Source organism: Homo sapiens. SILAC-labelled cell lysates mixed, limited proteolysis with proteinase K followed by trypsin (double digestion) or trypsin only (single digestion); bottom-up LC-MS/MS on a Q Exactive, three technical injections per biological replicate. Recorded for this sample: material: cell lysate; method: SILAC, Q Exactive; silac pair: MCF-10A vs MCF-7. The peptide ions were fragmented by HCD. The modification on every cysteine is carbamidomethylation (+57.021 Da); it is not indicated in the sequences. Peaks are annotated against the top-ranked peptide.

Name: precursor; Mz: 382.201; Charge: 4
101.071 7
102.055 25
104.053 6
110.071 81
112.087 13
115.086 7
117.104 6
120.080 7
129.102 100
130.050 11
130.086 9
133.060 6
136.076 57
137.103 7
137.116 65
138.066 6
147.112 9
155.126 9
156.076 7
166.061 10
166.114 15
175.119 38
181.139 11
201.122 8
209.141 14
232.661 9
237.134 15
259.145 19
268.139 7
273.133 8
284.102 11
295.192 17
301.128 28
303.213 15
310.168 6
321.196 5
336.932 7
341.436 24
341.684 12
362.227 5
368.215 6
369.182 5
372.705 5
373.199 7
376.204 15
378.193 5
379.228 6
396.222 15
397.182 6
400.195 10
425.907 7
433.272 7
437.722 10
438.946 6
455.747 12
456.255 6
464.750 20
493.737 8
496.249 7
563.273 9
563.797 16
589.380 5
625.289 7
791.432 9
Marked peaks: 110.071 is imm. H, 112.087 is imm. R-NH3, 136.076 is imm. Y, 175.119 is y(1), 273.133 is a(2), 295.192 is y(5)++, 301.128 is b(2), 303.213 is y(2), 310.168 is y(8)+++, 341.436 is y(12)++++, 376.204 is y(10)+++, 396.222 is y(7)++, 400.195 is b(3), 455.747 is y(8)-H2O++, 464.750 is y(8)++, 563.797 is y(10)++, 589.380 is y(5), 791.432 is y(7)
First choice: YHVPTHSDASKKR
Reliability: confident, 99%
Modifications: none | Elemental formula: C66H104N22O20 | Calculated monoisotopic mass: 1524.7797 Da | Explained intensity: 42% | Species: Homo sapiens | Neutral mass: 1524.775 Da